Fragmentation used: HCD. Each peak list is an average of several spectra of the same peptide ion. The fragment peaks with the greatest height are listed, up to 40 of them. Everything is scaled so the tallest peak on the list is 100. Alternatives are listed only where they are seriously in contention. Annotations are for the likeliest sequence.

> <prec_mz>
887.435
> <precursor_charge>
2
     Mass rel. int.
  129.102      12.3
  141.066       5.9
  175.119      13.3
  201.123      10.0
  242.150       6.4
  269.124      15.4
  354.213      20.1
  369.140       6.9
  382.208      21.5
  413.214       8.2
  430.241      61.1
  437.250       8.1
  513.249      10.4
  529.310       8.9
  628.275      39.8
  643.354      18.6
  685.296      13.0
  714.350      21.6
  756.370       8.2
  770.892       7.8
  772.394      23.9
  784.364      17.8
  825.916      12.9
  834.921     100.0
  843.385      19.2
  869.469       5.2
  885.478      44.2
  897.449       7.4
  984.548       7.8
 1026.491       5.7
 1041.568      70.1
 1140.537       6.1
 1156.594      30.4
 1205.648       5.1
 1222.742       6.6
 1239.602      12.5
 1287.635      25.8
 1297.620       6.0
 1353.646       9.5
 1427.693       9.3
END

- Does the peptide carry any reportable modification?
  Yes, this peptide has carbamidomethylation on M5.

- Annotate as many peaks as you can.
  * 175.12 = y1 +R
* 430.24 = y4 +PSA
* 529.31 = y5 +V
* 643.35 = y6 +N
* 772.39 = y7 +E
* 885.48 = y8 +L
* 984.55 = y9 +V
* 1041.57 = y10 +G
* 1156.59 = y11 +D
* 1287.64 = y12 +M
* 242.15 = b3 +AGL
* 413.21 = y4-NH3

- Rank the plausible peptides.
  AGLGM[Carbamidomethyl]MDGVLENVPSAR, strong, 95%